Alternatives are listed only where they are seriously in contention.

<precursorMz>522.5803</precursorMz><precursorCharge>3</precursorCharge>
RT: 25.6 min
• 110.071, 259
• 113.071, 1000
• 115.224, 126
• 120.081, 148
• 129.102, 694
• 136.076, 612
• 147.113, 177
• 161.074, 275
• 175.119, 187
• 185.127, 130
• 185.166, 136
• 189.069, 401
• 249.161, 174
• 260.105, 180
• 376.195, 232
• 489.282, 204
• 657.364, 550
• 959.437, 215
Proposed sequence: GMAAIYPDEEKGER, probability 90%
Modified residues: none
Elemental formula: C66H104N18O24S
Error: -0.1 ppm
Precursor neutral mass: 1564.719 Da
Order not fixed by the main ion series: G1-M2, A4-Y6, P7-E10, K11-E13
Peak annotations: 175.119 y1, 489.282 y4, 959.437 y8, 189.069 b2, 260.105 b3, 161.074 a2, 136.076 immonium Y

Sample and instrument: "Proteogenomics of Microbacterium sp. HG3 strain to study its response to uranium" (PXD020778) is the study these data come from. Organism: Microbacterium sp. Sample details: strain: HG3. The digestion used trypsin. Instrument | Q Exactive HF.